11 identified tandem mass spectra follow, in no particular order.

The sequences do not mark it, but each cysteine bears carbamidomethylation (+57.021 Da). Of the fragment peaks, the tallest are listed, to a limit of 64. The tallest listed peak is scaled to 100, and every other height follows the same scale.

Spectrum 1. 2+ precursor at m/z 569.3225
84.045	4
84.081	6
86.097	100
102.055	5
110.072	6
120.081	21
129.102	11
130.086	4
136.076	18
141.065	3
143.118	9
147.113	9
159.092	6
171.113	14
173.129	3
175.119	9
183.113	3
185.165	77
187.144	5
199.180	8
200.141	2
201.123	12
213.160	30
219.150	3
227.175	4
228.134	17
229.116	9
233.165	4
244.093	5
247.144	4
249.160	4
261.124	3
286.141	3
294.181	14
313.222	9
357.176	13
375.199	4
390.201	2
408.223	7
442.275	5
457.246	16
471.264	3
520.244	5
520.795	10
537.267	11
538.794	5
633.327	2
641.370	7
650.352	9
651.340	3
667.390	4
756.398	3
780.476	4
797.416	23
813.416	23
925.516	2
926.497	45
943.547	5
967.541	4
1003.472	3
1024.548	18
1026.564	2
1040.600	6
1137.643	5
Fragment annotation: y(1) at 147.113 | y(2) at 294.181 | y(3) at 408.223 | y(4) at 537.267 | y(5) at 650.352 | y(6) at 797.416 | y(9) at 1024.548 | b(2) at 171.113 | b(3) at 228.134 | y(1)-H2O at 129.102 | y(1)-NH3 at 130.086 | y(4)-NH3 at 520.244 | y(5)-NH3 at 633.327 | a(2) at 143.118 | a(3) at 200.141 | internal-LEN at 357.176 | internal-FLE at 390.201 | immonium E-H2O at 84.045 | immonium K-NH3 at 84.081 | immonium L/I at 86.097 | immonium E at 102.055 | immonium F at 120.081
Top candidate: LGGLFLENFK
Match confidence: very likely, 90%
Close rivals: none in contention
Protein: Phosphoenolpyruvate carboxykinase (ATP) (SMACR_00695, A0A8S8ZZC0); Organism: Sordaria macrospora

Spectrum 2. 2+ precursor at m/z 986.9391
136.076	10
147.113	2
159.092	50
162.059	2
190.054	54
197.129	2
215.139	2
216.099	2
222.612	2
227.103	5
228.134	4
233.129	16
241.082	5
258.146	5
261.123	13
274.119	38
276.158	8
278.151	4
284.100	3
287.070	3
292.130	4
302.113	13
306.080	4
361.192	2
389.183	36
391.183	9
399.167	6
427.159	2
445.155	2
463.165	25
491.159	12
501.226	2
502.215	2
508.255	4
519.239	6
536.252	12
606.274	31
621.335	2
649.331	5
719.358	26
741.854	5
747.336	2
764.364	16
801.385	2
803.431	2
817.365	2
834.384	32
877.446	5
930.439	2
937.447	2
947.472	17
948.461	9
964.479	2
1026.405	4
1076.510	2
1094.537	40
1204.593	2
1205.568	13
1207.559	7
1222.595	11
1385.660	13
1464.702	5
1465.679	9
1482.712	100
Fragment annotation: y(1) at 147.113 | y(2) at 276.158 | y(3) at 391.183 | y(4) at 519.239 | y(5) at 606.274 | y(6) at 719.358 | y(7) at 834.384 | y(8) at 947.472 | y(9) at 1094.537 | y(10) at 1222.595 | y(11) at 1385.660 | y(12) at 1482.712 | y(12)++ at 741.854 | b(1) at 190.054 | b(3) at 491.159 | b(7) at 1026.405 | y(2)-H2O at 258.146 | y(4)-H2O at 501.226 | y(4)-NH3 at 502.215 | y(7)-NH3 at 817.365 | y(8)-NH3 at 930.439 | y(10)-H2O at 1204.593 | y(10)-NH3 at 1205.568 | y(12)-H2O at 1464.702 | y(12)-NH3 at 1465.679 | b(2)-CH4SO at 241.082 | b(2)-H2O at 287.070 | b(3)-CH4SO at 427.159 | a(1) at 162.059 | a(3) at 463.165 | internal-SQ at 216.099 | internal-PY-CO at 233.129 | internal-PY at 261.123 | internal-DW-CO at 274.119 | internal-YQ at 292.130 | internal-DW at 302.113 | internal-PYQ at 389.183 | internal-DWP at 399.167 | internal-PYQF at 536.252 | internal-PYQFL at 649.331 | internal-PYQFLD at 764.364 | immonium Y at 136.076 | immonium W at 159.092
Top candidate: (ac)-M(ox)DWPYQFLDLSQDEK
Match confidence: near certain, 99%
Close rivals: none in contention
Protein: FAD-binding FR-type domain-containing protein (SMACR_03719, A0A8S9A0X8); Organism: Sordaria macrospora

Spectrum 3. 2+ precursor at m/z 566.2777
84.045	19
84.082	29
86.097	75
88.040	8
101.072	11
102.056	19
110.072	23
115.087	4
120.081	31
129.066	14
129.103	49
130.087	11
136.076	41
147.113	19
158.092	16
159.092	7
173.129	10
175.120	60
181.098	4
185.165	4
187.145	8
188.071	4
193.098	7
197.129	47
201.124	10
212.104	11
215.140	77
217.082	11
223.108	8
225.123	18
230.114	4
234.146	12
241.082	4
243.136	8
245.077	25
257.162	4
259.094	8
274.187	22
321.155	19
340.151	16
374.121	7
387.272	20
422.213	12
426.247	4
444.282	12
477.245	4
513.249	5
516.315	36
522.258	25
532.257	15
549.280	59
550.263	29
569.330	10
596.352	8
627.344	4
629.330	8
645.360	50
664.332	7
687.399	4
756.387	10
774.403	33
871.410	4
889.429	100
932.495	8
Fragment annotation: y(1) at 175.120 | y(2) at 274.187 | y(3) at 387.272 | y(4) at 516.315 | y(5) at 645.360 | y(6) at 774.403 | y(7) at 889.429 | b(2) at 243.136 | y(1)-NH3 at 158.092 | y(2)-NH3 at 257.162 | y(5)-H2O at 627.344 | y(6)-H2O at 756.387 | y(7)-H2O at 871.410 | b(2)-H2O at 225.123 | b(3)-H2O at 340.151 | a(1) at 102.056 | a(2) at 215.140 | internal-DE-CO at 217.082 | internal-EE-H2O at 241.082 | internal-DE at 245.077 | internal-EE at 259.094 | internal-DEE at 374.121 | immonium E-H2O at 84.045 | immonium L/I at 86.097 | immonium D at 88.040
Top candidate: EIDEEEIVR
Match confidence: near certain, 99%
Close rivals: none in contention
Protein: ADF-H domain-containing protein (SMACR_08512, A0A8S8ZV28); Organism: Sordaria macrospora

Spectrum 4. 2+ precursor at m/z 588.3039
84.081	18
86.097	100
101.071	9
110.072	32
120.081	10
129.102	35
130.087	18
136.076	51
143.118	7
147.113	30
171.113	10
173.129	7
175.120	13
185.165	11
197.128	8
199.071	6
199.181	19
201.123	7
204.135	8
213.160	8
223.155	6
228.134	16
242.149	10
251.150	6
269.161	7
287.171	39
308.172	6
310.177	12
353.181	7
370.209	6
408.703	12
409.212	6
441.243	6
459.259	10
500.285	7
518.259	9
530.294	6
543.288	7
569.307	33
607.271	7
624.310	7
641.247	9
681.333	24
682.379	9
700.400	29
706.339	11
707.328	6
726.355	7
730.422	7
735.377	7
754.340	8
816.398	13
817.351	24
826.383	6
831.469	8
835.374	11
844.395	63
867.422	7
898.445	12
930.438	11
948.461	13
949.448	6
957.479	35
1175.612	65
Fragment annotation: y(1) at 175.120 | y(5) at 607.271 | y(6) at 706.339 | y(7) at 835.374 | y(8) at 948.461 | b(2) at 228.134 | y(8)-H2O at 930.438 | b(6)-NH3 at 681.333 | immonium L/I at 86.097
Top candidate: INLEVESSER
Match confidence: very likely, 90%
Close rivals: none in contention
Protein: Structural maintenance of chromosomes protein 4 (SMACR_05932, A0A8S8ZGP3); Organism: Sordaria macrospora

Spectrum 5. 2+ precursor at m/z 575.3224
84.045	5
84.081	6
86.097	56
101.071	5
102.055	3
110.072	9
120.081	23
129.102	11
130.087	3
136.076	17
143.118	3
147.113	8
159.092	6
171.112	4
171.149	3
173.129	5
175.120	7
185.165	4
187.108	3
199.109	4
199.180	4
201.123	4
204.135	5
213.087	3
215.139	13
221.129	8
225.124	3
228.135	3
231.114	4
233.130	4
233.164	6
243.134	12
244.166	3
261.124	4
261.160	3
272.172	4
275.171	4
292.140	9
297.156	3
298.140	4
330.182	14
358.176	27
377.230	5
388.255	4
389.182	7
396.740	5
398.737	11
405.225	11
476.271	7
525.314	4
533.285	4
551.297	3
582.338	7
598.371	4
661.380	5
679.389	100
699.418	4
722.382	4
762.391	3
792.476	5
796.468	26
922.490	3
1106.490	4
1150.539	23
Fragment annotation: y(1) at 147.113 | y(2) at 204.135 | y(3) at 275.171 | y(4) at 388.255 | y(5) at 525.314 | y(6) at 582.338 | y(7) at 679.389 | y(8) at 792.476 | y(8)++ at 396.740 | b(3) at 358.176 | b(7) at 762.391 | y(1)-H2O at 129.102 | y(1)-NH3 at 130.087 | y(2)-NH3 at 187.108 | a(1) at 84.045 | a(2) at 231.114 | a(3) at 330.182 | internal-PGH at 292.140 | internal-LPGH at 405.225 | internal-PGHIAG at 533.285 | immonium K-NH3 at 84.081 | immonium L/I at 86.097 | immonium Q at 101.071 | immonium H at 110.072 | immonium F at 120.081
Top candidate: (pyro)-QFVLPGHIAGK
Match confidence: near certain, 99%
Close rivals: none in contention
Protein: Negative regulator of differentiation 1 (SMACR_02157, A0A8S8ZV31); Organism: Sordaria macrospora

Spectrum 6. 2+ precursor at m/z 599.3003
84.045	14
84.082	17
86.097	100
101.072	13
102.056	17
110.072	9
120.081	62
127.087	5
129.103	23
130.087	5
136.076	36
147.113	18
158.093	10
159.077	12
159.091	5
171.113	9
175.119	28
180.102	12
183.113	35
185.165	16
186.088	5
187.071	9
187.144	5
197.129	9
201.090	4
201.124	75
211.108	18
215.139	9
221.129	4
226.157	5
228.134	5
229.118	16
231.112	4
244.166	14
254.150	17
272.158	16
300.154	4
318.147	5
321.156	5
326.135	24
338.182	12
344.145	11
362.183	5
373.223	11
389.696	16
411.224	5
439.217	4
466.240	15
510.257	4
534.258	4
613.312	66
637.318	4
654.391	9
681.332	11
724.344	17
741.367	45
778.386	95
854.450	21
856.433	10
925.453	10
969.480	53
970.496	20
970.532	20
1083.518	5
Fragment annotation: y(1) at 175.119 | y(2) at 338.182 | y(3) at 466.240 | y(4) at 613.312 | y(5) at 741.367 | y(6) at 854.450 | y(7) at 969.480 | b(2) at 229.118 | b(3) at 344.145 | y(1)-NH3 at 158.093 | y(2)-NH3 at 321.156 | y(5)-NH3 at 724.344 | b(2)-H2O at 211.108 | b(3)-H2O at 326.135 | b(4)-H2O at 439.217 | a(1) at 102.056 | a(2) at 201.124 | immonium E-H2O at 84.045 | immonium L/I at 86.097 | immonium Q at 101.072 | immonium F at 120.081 | immonium Y at 136.076
Top candidate: EVDLQFQYR
Match confidence: near certain, 99%
Close rivals: none in contention
Protein: L-arabinitol 4-dehydrogenase (SMACR_01326, A0A8S8ZWD2); Organism: Sordaria macrospora

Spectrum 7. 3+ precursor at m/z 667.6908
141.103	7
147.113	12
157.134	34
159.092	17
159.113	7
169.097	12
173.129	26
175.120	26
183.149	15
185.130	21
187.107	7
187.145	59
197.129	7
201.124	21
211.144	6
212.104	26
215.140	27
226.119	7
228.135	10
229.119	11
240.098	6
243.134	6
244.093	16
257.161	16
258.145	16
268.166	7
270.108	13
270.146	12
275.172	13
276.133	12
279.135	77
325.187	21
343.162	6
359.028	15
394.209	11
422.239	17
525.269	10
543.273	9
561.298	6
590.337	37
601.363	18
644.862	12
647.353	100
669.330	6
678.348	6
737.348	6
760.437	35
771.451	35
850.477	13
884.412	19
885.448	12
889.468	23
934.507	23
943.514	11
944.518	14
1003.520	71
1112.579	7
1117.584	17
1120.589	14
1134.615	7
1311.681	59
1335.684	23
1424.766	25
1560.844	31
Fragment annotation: y(1) at 147.113 | y(2) at 275.172 | y(3) at 422.239 | y(5) at 590.337 | y(6) at 647.353 | y(7) at 760.437 | y(8) at 889.468 | y(9) at 1003.520 | b(2) at 185.130 | b(6) at 561.298 | b(11) at 1112.579 | y(2)-H2O at 257.161 | y(2)-NH3 at 258.145 | b(3)-H2O at 268.166 | b(6)-H2O at 543.273 | a(2) at 157.134 | internal-GPA at 226.119 | internal-PNL at 325.187
Top candidate: ALTSSTPNLLNELGPAFQK
Match confidence: near certain, 99%
Close rivals: none in contention
Protein: F-actin-capping protein subunit alpha (SMACR_06334, A0A8S8ZZZ7); Organism: Sordaria macrospora

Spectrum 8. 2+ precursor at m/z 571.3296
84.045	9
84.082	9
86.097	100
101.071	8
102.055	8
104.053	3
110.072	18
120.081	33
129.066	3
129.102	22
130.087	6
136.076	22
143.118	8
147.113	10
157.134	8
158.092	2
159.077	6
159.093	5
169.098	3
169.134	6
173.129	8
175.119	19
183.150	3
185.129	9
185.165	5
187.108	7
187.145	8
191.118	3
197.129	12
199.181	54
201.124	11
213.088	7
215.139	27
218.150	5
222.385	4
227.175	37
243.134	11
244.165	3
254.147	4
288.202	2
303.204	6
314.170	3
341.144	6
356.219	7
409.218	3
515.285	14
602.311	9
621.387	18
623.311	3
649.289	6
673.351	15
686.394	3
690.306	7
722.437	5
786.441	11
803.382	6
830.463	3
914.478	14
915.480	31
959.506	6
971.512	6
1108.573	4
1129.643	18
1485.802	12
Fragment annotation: y(1) at 147.113 | y(3) at 303.204 | y(5) at 515.285 | y(6) at 602.311 | y(7) at 673.351 | y(8) at 786.441 | y(9) at 915.480 | b(2) at 227.175 | b(3) at 356.219 | y(1)-H2O at 129.102 | y(1)-NH3 at 130.087 | a(2) at 199.181 | internal-IA-CO at 157.134 | internal-AS at 159.077 | internal-IA at 185.129 | internal-PD at 213.088 | internal-LE-CO at 215.139 | internal-LE at 243.134 | internal-EIA at 314.170 | immonium E-H2O at 84.045 | immonium K-NH3 at 84.082 | immonium L/I at 86.097 | immonium E at 102.055
Top candidate: LLEIASPDGVK
Match confidence: near certain, 99%
Close rivals: none in contention
Protein: Dynein heavy chain, cytoplasmic (SMACR_00761, A0A8S9A2I0); Organism: Sordaria macrospora

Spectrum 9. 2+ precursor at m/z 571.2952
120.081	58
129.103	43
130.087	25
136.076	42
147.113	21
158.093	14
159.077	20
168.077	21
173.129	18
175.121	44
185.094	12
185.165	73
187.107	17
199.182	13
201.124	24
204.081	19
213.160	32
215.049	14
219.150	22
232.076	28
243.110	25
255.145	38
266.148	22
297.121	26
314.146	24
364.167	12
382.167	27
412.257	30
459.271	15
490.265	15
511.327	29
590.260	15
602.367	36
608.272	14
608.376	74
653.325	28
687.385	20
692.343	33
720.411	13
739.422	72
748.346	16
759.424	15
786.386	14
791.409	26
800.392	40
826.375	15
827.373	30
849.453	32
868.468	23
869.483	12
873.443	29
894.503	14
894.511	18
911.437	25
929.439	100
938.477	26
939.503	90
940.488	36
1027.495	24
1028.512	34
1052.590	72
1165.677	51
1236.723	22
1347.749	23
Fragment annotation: y(1) at 147.113 | y(5) at 490.265 | y(6) at 653.325 | y(7) at 800.392 | y(8) at 929.439 | y(9) at 1028.512 | b(2) at 213.160 | y(1)-H2O at 129.103 | y(1)-NH3 at 130.087 | y(2)-NH3 at 201.124 | y(8)-H2O at 911.437 | a(2) at 185.165 | immonium F at 120.081 | immonium Y at 136.076
Top candidate: IVEFYNTGAK
Match confidence: very likely, 90%
Close rivals: none in contention
Protein: RRM domain-containing protein (SMACR_00702, A0A8S8ZWS9); Organism: Sordaria macrospora

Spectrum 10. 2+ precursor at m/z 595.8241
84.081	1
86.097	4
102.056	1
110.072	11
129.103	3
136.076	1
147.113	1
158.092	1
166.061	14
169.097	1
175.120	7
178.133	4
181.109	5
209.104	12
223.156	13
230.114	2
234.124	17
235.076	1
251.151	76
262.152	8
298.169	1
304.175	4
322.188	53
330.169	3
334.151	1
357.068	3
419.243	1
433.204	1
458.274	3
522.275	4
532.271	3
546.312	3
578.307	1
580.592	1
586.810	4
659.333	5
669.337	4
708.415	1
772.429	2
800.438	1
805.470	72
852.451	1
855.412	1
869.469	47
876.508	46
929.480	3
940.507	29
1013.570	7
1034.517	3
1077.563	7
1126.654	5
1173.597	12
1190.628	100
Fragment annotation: y(1) at 175.120 | y(4) at 522.275 | y(5) at 659.333 | y(5)++ at 330.169 | y(7) at 869.469 | y(8) at 940.507 | y(9) at 1077.563 | b(2) at 251.151 | b(3) at 322.188 | b(4) at 419.243 | y(1)-NH3 at 158.092 | y(4)-CH4SO at 458.274 | y(5)-CH4SO++ at 298.169 | y(6)-CH4SO at 708.415 | y(7)-CH4SO at 805.470 | y(7)-NH3 at 852.451 | y(8)-CH4SO at 876.508 | y(9)-CH4SO at 1013.570 | b(3)-H2O at 304.175 | a(2) at 223.156 | internal-AP at 169.097 | internal-HA-CO at 181.109 | internal-HA at 209.104 | immonium L/I at 86.097 | immonium H at 110.072
Top candidate: LHAPIHSIM(ox)R
Match confidence: near certain, 99%
Close rivals: none in contention
Protein: Eburicol 14-alpha-demethylase (SMACR_05737, A0A8S8ZRW9); Organism: Sordaria macrospora

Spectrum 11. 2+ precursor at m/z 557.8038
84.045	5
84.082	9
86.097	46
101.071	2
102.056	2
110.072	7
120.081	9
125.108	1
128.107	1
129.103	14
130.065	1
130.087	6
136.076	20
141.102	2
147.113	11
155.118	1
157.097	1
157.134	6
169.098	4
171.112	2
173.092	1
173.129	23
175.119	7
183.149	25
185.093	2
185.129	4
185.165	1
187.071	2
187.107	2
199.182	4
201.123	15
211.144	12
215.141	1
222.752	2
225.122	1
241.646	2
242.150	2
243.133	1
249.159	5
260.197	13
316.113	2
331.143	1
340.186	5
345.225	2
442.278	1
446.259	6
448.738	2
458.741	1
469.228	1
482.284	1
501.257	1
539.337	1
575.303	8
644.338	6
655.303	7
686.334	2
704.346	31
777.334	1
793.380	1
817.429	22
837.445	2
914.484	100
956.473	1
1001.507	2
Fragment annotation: y(1) at 147.113 | y(2) at 260.197 | y(4) at 446.259 | y(5) at 575.303 | y(6) at 704.346 | y(7) at 817.429 | y(8) at 914.484 | y(9) at 1001.507 | y(9)++ at 501.257 | b(2) at 201.123 | y(1)-H2O at 129.103 | y(1)-NH3 at 130.087 | y(6)-H2O at 686.334 | y(8)-H2O++ at 448.738 | a(2) at 173.129 | internal-SP-CO at 157.097 | internal-PL-CO at 183.149 | internal-SP at 185.093 | internal-EG at 187.071 | internal-PL at 211.144 | internal-LE-CO at 215.141 | internal-LE-H2O at 225.122 | internal-LE at 243.133 | internal-EEG at 316.113 | internal-PLE at 340.186 | internal-PLEE at 469.228 | immonium E-H2O at 84.045 | immonium K-NH3 at 84.082 | immonium L/I at 86.097 | immonium E at 102.056
Top candidate: LSPLEEGELK
Match confidence: near certain, 99%
Close rivals: none in contention
Protein: CAAX prenyl protease (SMACR_03088, A0A8S8ZBQ4); Organism: Sordaria macrospora

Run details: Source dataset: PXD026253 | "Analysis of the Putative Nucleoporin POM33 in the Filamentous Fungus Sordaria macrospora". Sample organism: Sordaria macrospora. The study asks which proteins interact with the putative nucleoporin POM33 in Sordaria macrospora, and whether it anchors the STRIPAK complex. TagRFP-T pulldowns from a POM33-TagRFP-T complemented deletion strain were compared with a free TagRFP-T control strain, with three biological replicates in two independent experiments, followed by label-free quantification. The protease here was trypsin. Analysis was carried out on Q Exactive HF. Where isotope peaks gave a fragment's charge, it was converted to its singly charged m/z.